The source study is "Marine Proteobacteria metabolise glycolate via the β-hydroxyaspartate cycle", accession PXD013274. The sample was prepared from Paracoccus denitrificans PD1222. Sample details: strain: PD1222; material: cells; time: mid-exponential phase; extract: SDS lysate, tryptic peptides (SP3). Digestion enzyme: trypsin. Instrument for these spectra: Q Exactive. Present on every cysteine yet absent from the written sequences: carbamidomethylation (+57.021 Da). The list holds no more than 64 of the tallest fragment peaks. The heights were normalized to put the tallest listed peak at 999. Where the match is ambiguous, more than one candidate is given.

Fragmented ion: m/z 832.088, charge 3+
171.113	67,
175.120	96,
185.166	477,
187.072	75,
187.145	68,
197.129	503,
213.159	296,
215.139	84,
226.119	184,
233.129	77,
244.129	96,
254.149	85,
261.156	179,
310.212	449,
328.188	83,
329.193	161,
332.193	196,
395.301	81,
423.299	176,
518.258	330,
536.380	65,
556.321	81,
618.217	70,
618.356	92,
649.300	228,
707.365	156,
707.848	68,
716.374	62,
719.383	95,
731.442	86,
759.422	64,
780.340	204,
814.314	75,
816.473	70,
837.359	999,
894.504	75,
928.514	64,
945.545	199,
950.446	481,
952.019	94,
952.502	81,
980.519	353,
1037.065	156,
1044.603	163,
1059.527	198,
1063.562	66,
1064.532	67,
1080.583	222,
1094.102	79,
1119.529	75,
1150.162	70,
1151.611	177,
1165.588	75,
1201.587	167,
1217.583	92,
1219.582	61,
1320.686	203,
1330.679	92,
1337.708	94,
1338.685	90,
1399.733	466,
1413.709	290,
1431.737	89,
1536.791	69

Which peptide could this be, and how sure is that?
LVDFYAGHGVTGLTILGMMGEANK (near certain)

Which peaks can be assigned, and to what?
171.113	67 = int GL,
175.120	96 = unknown,
185.166	477 = a2,
187.072	75 = int GE,
187.145	68 = int LT-CO,
197.129	503 = int LT-H2O,
213.159	296 = b2,
215.139	84 = int LT,
226.119	184 = unknown,
233.129	77 = unknown,
244.129	96 = y2-NH3,
254.149	85 = unknown,
261.156	179 = y2,
310.212	449 = unknown,
328.188	83 = b3,
329.193	161 = unknown,
332.193	196 = y3,
395.301	81 = unknown,
423.299	176 = unknown,
518.258	330 = y5,
536.380	65 = unknown,
556.321	81 = unknown,
618.217	70 = unknown,
618.356	92 = unknown,
649.300	228 = y6,
707.365	156 = b14-H2O 2+,
707.848	68 = unknown,
716.374	62 = b14 2+,
719.383	95 = unknown,
731.442	86 = unknown,
759.422	64 = unknown,
780.340	204 = y7,
814.314	75 = unknown,
816.473	70 = unknown,
837.359	999 = y8,
894.504	75 = unknown,
928.514	64 = unknown,
945.545	199 = unknown,
950.446	481 = y9,
952.019	94 = unknown,
952.502	81 = unknown,
980.519	353 = unknown,
1037.065	156 = unknown,
1044.603	163 = unknown,
1059.527	198 = b10,
1063.562	66 = unknown,
1064.532	67 = unknown,
1080.583	222 = unknown,
1094.102	79 = unknown,
1119.529	75 = unknown,
1150.162	70 = unknown,
1151.611	177 = unknown,
1165.588	75 = unknown,
1201.587	167 = unknown,
1217.583	92 = b12,
1219.582	61 = unknown,
1320.686	203 = unknown,
1330.679	92 = b13,
1337.708	94 = unknown,
1338.685	90 = unknown,
1399.733	466 = unknown,
1413.709	290 = b14-H2O,
1431.737	89 = b14,
1536.791	69 = unknown

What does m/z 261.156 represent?
m/z 261.156 = y2; the last 2 residues (NK), charge 1+.